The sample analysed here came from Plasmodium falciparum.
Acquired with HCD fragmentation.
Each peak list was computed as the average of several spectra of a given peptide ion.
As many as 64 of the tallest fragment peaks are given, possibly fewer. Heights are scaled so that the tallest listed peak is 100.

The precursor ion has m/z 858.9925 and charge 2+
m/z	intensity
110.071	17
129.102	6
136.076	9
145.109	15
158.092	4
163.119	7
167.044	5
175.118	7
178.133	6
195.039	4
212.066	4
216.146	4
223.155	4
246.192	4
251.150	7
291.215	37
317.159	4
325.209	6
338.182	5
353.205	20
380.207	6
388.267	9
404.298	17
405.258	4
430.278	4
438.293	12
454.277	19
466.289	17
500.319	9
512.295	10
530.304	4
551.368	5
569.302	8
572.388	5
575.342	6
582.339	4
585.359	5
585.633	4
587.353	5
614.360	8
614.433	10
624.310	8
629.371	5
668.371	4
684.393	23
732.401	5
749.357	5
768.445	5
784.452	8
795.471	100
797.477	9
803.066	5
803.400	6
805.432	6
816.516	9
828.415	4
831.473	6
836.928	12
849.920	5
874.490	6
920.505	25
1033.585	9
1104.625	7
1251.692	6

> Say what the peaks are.
| m/z | ion |
|---|---|
| 110.071 | imm(H) |
| 145.109 | cleaved tag |
| 158.092 | y1-NH3 |
| 175.118 | y1 |
| 216.146 | b1 |
| 325.209 | a2 |
| 338.182 | SHL internal |
| 353.205 | b2 |
| 438.293 | a3 |
| 466.289 | b3 |
| 512.295 | y4 |
| 684.393 | b5 |
| 797.477 | b6 |
| 920.505 | y8 |
| 1033.585 | y9 |
| 1251.692 | y11 |

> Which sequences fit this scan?
[+144.1021]-AHIFALHGITSHLR
Confidence: 0.99

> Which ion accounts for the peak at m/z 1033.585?
What appears at m/z 1033.585 is y9, namely the last 9 residues (LHGITSHLR), charge 1+.

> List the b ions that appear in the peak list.
b1, b2, b3, b5 and b6.

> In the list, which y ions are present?
y1, y4, y8, y9 and y11.